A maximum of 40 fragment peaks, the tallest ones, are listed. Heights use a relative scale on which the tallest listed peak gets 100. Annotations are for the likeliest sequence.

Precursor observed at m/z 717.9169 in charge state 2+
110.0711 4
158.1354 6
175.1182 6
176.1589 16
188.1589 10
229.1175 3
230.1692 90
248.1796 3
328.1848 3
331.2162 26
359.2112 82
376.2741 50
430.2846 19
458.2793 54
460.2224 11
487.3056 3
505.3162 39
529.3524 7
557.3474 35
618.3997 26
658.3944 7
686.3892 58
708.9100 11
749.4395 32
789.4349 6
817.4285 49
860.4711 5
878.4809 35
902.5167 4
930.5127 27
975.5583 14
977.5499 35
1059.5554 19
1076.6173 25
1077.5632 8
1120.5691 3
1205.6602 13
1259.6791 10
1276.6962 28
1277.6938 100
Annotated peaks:
ion	m/z
y1+	376.2741
y2+	505.3162
y3+	618.3997
y4+	749.4395
y5+	878.4809
y6+	977.5499
y7+	1076.6173
b1+	359.2112
b2+	458.2793
b3+	557.3474
b4+	686.3892
b5+	817.4285
b6+	930.5127
b7+	1059.5554
y2-H2O+	487.3056
y5-H2O+	860.4711
a1+	331.2162
a2+	430.2846
a3+	529.3524
a4+	658.3944
a5+	789.4349
a6+	902.5167
precursor-H2O++	708.9100
int. VE	229.1175
int. VVE	328.1848
cleaved tag	230.1692
Sequence: [TMT6plex]-EVVEMIEK[TMT6plex] [0.99]
Calculated mass: 1433.8205 Da
Precursor error: -0.9 ppm
Protein match: RNA-binding protein RO60 (NEMVEDRAFT_v1g199545, A7RN19)
Location: 73-80
Observed mass: 1433.819 Da
Residues whose order the peaks leave open: none

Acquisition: The sample was prepared from Nematostella vectensis. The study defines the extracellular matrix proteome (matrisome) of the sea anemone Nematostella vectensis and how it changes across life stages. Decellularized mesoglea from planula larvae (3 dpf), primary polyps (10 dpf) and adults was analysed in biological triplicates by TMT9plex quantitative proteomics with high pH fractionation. Digestion protease: trypsin. Spectra from Q Exactive.